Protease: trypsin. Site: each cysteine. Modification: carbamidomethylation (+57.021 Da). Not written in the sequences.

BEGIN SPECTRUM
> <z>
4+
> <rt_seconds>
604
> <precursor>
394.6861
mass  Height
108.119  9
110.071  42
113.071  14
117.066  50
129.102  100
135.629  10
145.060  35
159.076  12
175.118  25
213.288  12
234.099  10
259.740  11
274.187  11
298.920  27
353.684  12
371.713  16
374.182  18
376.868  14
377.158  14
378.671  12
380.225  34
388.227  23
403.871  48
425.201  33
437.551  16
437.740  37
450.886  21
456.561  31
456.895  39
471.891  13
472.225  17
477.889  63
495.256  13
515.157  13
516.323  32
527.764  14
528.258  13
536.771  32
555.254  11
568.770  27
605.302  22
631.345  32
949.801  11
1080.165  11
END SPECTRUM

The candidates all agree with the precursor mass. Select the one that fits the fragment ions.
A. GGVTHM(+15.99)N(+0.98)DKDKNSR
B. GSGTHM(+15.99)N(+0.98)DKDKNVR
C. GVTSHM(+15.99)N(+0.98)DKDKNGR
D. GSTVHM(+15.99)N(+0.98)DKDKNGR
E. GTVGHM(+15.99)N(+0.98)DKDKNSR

B = GSGTHM(+15.99)N(+0.98)DKDKNVR. Count the b and y ions that match: 1 for A, 12 for B, 1 for C, 3 for D and 2 for E.

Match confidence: secure
Identified fragments: 110.07 = Imm-H | 117.07 = a2 | 145.06 = b2 | 159.08 = GT internal | 175.12 = y1 | 274.19 = y2 | 371.71 = y6-NH3++ | 380.23 = y6++ | 388.23 = y3 | 425.20 = y10+++ | 437.74 = y7++ | 477.89 = y12+++ | 495.26 = y8++ | 515.16 = HM(+15.99)N(+0.98)D internal | 516.32 = y4 | 536.77 = y9-CH4SO++ | 568.77 = y9++ | 631.35 = y5